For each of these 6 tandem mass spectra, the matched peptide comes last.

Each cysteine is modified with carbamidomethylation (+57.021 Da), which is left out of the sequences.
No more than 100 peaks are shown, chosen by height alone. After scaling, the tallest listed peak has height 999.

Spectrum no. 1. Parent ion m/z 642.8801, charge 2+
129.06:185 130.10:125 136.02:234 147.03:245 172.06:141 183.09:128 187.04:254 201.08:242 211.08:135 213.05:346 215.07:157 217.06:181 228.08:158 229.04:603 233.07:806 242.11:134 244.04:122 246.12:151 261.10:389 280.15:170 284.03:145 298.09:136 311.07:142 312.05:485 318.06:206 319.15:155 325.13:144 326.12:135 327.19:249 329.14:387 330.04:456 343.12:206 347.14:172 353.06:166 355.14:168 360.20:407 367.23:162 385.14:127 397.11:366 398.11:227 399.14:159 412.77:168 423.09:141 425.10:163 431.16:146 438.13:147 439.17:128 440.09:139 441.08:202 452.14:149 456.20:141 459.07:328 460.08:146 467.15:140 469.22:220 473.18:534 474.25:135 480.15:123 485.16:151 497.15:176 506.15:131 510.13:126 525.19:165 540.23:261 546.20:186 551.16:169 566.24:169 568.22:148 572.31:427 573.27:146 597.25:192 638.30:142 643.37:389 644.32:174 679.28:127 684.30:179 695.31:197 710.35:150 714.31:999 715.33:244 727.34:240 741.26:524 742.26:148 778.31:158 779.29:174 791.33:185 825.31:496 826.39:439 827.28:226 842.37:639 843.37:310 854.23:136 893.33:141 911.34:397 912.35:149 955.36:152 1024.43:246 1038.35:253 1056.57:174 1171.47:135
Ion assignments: 147.03 is y1 +K; 246.12 is y2 +V; 360.20 is y3 +N; 473.18 is y4 +L; 572.31 is y5 +V; 714.31 is y7 +AA; 842.37 is y8 +Q; 955.36 is y9 +L; 1056.57 is y10 +T; 1171.47 is y11 +D; 229.04 is b2 +LD; 330.04 is b3 +T; 129.06 is y1-H2O; 228.08 is y2-H2O; 343.12 is y3-NH3; 456.20 is y4-NH3; 211.08 is b2-H2O; 312.05 is b3-H2O; 425.10 is b4-H2O; 695.31 is b7-H2O; 201.08 is a2; 474.25 is y4 M+1; 573.27 is y5 M+1; 715.33 is y7 M+1; 843.37 is y8 M+1
Leading candidate: LDTLQAAVLNVK
Match probability: 0.99

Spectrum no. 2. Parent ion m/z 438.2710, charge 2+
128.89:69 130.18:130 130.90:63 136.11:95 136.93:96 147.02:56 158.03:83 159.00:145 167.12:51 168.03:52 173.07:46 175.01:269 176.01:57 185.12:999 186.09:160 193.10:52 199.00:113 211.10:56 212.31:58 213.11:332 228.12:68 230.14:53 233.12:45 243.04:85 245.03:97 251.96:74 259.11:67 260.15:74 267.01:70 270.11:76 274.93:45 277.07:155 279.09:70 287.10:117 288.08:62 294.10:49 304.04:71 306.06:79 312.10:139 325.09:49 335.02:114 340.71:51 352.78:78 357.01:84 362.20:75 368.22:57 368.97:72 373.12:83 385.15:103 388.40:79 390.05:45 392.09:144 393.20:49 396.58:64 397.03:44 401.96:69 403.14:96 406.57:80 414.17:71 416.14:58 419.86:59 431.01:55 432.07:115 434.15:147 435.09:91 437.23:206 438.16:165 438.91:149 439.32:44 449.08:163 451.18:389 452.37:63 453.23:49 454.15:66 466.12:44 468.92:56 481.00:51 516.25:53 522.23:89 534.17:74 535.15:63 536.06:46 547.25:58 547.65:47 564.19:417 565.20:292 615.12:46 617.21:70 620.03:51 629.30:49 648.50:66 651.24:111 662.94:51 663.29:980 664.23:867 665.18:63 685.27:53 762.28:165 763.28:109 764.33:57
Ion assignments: 175.01 is y1 +R; 304.04 is y2 +E; 451.18 is y3 +F; 564.19 is y4 +L; 663.29 is y5 +V; 762.28 is y6 +V; 213.11 is b2 +LV; 312.10 is b3 +V; 158.03 is y1-NH3; 434.15 is y3-NH3; 294.10 is b3-H2O; 185.12 is a2; 452.37 is y3 M+1
Leading candidate: LVVLFER
Match probability: 0.99

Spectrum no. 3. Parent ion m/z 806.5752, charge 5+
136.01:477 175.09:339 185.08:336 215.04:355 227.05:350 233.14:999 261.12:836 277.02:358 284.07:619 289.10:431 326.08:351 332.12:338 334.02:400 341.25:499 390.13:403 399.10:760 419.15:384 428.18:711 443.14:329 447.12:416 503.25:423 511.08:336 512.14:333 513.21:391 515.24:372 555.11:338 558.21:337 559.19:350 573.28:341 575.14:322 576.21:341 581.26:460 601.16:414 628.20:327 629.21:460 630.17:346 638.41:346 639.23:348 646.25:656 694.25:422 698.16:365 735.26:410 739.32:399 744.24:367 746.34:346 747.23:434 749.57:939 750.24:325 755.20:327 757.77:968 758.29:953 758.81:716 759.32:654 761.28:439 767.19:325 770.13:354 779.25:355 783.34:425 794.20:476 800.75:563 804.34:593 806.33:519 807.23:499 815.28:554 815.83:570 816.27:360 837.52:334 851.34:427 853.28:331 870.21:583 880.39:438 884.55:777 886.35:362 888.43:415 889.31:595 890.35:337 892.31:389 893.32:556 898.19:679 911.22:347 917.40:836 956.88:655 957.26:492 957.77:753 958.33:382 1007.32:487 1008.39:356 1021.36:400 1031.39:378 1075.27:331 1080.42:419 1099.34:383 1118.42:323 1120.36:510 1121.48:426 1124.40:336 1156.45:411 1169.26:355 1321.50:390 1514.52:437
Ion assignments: 284.07 is y2 +HK; 341.25 is y3 +G; 428.18 is y4 +S; 575.14 is y5 +F; 646.25 is y6 +A; 892.31 is y8 +FV; 1007.32 is y9 +D; 1514.52 is y13; 956.88 is y17²⁺; 261.12 is b2 +IF; 332.12 is b3 +A; 447.12 is b4 +D; 233.14 is a2; 1008.39 is y9 M+1
Leading candidate: IFADLCQLIQHECVEM[Oxidation]LPDADPCHLDFVAFSGHK
Match probability: 0.99

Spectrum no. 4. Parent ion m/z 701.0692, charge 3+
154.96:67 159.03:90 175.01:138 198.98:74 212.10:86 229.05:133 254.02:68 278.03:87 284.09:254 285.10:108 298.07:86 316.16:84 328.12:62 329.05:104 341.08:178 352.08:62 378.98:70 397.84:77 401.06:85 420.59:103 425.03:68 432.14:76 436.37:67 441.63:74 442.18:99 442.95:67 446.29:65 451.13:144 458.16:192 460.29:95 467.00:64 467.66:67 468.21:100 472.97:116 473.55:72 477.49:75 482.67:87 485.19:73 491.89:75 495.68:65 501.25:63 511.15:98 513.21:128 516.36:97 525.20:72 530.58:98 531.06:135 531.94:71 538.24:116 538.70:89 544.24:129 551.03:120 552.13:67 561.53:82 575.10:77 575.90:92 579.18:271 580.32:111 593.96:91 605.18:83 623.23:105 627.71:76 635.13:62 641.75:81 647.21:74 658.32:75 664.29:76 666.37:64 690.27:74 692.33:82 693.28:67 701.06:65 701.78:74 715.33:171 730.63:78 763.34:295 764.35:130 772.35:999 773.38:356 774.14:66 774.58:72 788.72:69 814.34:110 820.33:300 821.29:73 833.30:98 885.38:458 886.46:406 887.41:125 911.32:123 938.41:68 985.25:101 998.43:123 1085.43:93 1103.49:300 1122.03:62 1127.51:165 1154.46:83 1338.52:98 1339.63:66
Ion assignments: 175.01 is y1 +R; 401.06 is y3 +LL; 458.16 is y4 +G; 715.33 is y6 +WA; 772.35 is y7 +G; 885.38 is y8 +L; 998.43 is y9 +I; 1127.51 is y10 +E; 641.75 is y12²⁺ +PG; 1338.52 is y13 +G; 451.13 is b4; 579.18 is b5 +Q; 692.33 is b6 +L; 763.34 is b7 +A; 820.33 is b8 +G; 1103.49 is b11 +PGE; 1085.43 is b11-H2O; 664.29 is a6; 159.03 is imm. W; 580.32 is b5 M+1; 764.35 is b7 M+1; 773.38 is y7 M+1; 821.29 is b8 M+1; 1339.63 is y13 M+1
Leading candidate: HISLQLAGPGEILGWAGLLR
Match probability: 0.99

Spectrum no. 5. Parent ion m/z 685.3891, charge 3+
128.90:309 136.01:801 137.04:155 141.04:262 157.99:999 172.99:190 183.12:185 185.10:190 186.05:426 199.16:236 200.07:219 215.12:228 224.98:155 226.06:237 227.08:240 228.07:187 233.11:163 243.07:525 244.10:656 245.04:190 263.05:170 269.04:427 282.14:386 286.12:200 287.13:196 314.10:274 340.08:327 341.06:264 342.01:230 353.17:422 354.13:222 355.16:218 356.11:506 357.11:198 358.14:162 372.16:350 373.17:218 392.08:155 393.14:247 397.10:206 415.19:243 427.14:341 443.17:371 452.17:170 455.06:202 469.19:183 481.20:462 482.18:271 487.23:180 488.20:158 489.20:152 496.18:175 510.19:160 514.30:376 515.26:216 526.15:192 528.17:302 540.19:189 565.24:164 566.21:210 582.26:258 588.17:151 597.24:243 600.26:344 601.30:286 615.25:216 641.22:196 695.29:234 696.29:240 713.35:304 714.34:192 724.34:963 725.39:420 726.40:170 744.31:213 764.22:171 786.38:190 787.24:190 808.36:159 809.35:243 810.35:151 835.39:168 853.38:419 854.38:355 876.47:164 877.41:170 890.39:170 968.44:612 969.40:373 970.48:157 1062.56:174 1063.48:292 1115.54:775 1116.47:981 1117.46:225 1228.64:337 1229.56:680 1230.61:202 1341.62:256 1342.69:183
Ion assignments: 244.10 is y2 +PK; 372.16 is y3 +K; 443.17 is y4 +A; 514.30 is y5 +A; 314.10 is y6²⁺ +L; 724.34 is y7 +P; 853.38 is y8 +E; 968.44 is y9 +D; 1115.54 is y10 +F; 1228.64 is y11 +L; 615.25 is y11²⁺; 1341.62 is y12 +L; 186.05 is b2 +NA; 600.26 is b6; 713.35 is b7 +L; 226.06 is y2-H2O; 227.08 is y2-NH3; 835.39 is y8-H2O; 269.04 is b3-H2O; 340.08 is b4-H2O; 582.26 is b6-H2O; 695.29 is b7-H2O; 696.29 is b7-NH3; 808.36 is b8-H2O; 809.35 is b8-NH3; 157.99 is a2; 725.39 is y7 M+1; 810.35 is b8-NH3 M+1; 969.40 is y9 M+1; 1342.69 is y12 M+1
Leading candidate: NATAIELLLFDEPLAAKPK
Match probability: 0.99

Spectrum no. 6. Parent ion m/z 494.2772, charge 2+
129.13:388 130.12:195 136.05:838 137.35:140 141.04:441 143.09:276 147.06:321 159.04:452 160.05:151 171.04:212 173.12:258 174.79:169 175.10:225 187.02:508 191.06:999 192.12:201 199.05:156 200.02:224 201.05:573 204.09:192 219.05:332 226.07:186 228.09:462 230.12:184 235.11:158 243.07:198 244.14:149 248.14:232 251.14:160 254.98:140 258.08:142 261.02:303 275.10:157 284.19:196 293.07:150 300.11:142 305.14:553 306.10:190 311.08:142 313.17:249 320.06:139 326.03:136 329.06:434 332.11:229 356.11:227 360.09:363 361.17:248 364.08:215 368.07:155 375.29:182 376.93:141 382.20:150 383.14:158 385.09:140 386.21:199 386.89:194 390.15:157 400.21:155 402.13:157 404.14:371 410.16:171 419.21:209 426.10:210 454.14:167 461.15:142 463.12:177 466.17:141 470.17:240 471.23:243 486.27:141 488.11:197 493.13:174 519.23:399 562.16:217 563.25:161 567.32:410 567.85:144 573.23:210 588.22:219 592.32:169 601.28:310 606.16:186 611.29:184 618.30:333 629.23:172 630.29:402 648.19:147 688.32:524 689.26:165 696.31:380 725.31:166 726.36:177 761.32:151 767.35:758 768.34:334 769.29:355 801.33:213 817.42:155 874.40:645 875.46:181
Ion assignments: 147.06 is y1 +K; 261.02 is y2 +N; 360.09 is y3 +V; 601.28 is y5 +IQ; 688.32 is y6 +S; 801.33 is y7 +L; 187.02 is b2 +GE; 300.11 is b3 +L; 129.13 is y1-H2O; 243.07 is y2-H2O; 471.23 is y4-NH3; 159.04 is a2; 689.26 is y6 M+1
Leading candidate: GELSIQVNK
Match probability: 0.90

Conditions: Sample origin: Trichodesmium erythraeum IMS101. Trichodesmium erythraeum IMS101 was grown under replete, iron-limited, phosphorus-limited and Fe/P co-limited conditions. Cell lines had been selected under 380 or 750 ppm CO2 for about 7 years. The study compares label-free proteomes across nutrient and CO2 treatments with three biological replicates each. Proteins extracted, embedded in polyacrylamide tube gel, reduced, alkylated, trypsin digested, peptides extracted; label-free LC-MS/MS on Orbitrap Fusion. Recorded for this sample: strain: IMS101. The sample was digested using trypsin. Recorded on Orbitrap Fusion. Low-resolution MS/MS; allow 0.5 m/z on fragment masses.